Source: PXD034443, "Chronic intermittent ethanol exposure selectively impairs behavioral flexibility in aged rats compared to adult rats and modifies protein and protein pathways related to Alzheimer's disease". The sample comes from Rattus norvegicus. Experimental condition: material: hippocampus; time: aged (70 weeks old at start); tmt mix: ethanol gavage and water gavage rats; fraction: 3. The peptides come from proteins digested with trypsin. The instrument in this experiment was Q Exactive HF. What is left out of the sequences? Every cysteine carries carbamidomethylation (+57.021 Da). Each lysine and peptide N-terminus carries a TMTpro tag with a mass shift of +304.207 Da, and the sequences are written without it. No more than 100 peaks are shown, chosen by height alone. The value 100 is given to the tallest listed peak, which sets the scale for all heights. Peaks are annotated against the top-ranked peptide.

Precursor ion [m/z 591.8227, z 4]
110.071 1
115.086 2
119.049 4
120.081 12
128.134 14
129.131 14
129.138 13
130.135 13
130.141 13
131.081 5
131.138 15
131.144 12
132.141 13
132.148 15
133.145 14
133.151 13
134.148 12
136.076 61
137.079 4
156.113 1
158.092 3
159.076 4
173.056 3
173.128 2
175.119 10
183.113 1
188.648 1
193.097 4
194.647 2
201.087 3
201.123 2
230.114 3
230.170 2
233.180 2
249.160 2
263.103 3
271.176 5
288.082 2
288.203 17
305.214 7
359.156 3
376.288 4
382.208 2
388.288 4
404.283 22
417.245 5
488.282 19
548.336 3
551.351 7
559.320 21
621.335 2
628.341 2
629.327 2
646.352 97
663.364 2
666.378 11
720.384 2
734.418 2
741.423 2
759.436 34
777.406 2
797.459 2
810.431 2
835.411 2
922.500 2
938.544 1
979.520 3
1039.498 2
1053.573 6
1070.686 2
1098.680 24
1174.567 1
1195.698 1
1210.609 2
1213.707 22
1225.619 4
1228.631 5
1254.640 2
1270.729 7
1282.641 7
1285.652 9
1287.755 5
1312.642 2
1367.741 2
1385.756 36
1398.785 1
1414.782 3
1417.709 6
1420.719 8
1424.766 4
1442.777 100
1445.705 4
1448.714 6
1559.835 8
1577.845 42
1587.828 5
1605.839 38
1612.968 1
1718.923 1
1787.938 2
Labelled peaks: y1 = 175.12, y2 = 288.20, y3 = 417.25, y4 = 488.28, y5 = 559.32, y6 = 646.35, y7 = 759.44, y8 = 922.50, y9 = 979.52, b1 = 404.28, b2 = 551.35, b3 = 666.38, b4 = 1098.68, b5 = 1213.71, b6 = 1270.73, b7 = 1385.76, b8 = 1442.78, b9 = 1605.84, b10 = 1718.92, y1-NH3 = 158.09, y2-NH3 = 271.18, y6-H2O = 628.34, y6-NH3 = 629.33, y7-H2O = 741.42, b5-H2O = 1195.70, b7-H2O = 1367.74, b8-H2O = 1424.77, b9-H2O = 1587.83, b11-H2O = 1787.94, a1 = 376.29, a4 = 1070.69, a8 = 1414.78, a9 = 1577.85, internal SA-CO = 131.08, internal SA = 159.08, internal DG = 173.06, internal IS-CO = 173.13, internal IS-H2O = 183.11, internal AE = 201.09, internal IS = 201.12, internal SAA = 230.11, internal FD = 263.10, internal DGN[+0.9840] = 288.08, internal SAAE = 359.16, internal DK = 548.34, internal DKD = 663.36, internal DKDG = 720.38, internal FDKD = 810.43, immonium F = 120.08, immonium Y = 136.08, intact tag = 305.21, reporter = 128.13, reporter = 129.13, reporter = 129.14, reporter = 130.14, reporter = 130.14, reporter = 131.14, reporter = 131.14, reporter = 132.14, reporter = 132.15, reporter = 133.15, reporter = 133.15, reporter = 134.15, immonium Y iso1 = 137.08
Peptide candidates:
1. VFDKDGN[+0.9840]GYISAAELR [0.99]
Modifications: deamidation on N7 | Chemical formula: C93[13C]14H168N22[15N]4O33 | Calculated mass: 2363.2618 Da | Mass error: -0.1 ppm | Cleavages seen: 15 of 15 | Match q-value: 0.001 | Precursor neutral mass: 2363.262 Da | Residues whose order the peaks leave open: none